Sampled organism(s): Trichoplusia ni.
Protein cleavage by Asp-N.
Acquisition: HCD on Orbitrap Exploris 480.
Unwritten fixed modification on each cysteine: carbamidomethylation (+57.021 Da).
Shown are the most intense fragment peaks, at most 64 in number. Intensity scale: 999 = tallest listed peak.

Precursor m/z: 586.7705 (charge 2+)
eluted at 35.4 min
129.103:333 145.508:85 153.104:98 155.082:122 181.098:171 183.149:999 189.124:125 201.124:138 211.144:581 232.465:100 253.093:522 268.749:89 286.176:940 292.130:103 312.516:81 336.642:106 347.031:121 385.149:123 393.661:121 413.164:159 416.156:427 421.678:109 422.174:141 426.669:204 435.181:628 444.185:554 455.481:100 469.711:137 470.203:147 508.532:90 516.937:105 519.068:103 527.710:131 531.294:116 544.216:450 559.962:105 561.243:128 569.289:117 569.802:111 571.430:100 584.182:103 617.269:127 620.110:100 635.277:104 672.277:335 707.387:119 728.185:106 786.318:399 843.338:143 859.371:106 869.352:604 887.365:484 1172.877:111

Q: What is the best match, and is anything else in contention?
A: DHYQQNTPIG - 99%

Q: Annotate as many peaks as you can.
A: y2+ (189.124); y3+ (286.176); b2+ (253.093); b3+ (416.156); b4+ (544.216); b5+ (672.277); b5++ (336.642); b6+ (786.318); b6++ (393.661); b7+ (887.365); b7++ (444.185); b6-NH3++ (385.149); b7-H2O+ (869.352); b7-H2O++ (435.181); a7+ (859.371); int PI-CO (183.149); int PI (211.144); int YQ (292.130)

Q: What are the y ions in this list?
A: y2 and y3.

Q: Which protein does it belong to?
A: Green fluorescent protein (GFP, P42212, Aequorea victoria), residues 180 to 189.